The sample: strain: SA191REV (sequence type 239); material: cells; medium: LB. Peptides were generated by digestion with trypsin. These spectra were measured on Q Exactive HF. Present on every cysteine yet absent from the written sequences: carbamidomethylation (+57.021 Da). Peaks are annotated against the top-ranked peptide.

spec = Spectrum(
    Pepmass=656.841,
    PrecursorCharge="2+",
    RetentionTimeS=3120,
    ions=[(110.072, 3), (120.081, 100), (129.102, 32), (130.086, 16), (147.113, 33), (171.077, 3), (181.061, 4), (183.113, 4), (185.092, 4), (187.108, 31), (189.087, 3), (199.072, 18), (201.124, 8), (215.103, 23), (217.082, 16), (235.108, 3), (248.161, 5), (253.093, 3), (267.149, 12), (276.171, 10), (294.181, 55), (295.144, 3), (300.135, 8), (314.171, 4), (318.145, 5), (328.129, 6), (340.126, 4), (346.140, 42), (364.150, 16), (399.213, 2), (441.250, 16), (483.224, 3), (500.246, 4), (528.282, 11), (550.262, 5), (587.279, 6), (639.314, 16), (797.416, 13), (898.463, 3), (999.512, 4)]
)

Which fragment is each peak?
147.113 [y1]; 248.161 [y2]; 500.246 [y4]; 587.279 [y5]; 797.416 [y7]; 399.213 [y7^2]; 898.463 [y8]; 999.512 [y9]; 215.103 [b2]; 314.171 [b3]; 129.102 [y1-H2O]; 130.086 [y1-NH3]; 483.224 [y4-NH3]; 187.108 [a2]; 340.126 [internal SHD]; 550.262 [internal PLSHD]; 110.072 [immonium H]

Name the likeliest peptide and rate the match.
DVVTTPLSHDTK
P(correct): 99%

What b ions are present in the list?
b2 and b3.

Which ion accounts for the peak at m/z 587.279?
m/z 587.279, ion y5, the last 5 residues (SHDTK), charge 1+.

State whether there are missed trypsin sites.
None.